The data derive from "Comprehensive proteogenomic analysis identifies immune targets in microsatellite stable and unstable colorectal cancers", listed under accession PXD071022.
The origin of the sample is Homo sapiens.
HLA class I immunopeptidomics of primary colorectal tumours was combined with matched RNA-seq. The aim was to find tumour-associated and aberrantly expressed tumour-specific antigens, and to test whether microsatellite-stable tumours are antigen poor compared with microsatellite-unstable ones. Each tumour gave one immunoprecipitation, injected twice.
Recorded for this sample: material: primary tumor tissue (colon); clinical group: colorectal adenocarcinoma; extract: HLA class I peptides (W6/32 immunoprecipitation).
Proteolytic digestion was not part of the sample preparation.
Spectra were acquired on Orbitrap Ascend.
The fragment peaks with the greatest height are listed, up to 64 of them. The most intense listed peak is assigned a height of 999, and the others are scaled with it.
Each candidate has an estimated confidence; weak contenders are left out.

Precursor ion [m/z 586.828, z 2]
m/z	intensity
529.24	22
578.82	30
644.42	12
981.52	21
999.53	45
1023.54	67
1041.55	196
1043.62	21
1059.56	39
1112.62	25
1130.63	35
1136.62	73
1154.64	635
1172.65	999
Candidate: ERQDRISRL
Match confidence: very likely
Molecular formula: C47H85N19O16
Theoretical neutral mass: 1171.6422 Da
Matched intensity: 59%
Bonds covered: 3 of 8
Protein's organism: Homo sapiens
Order taken from the database: R2-D4, R5-R8
Annotation: y5+ (644.42), y8+ (1043.62), b4+ (529.24), b8+ (1041.55), b8-H2O+ (1023.54), precursor+ (1172.65)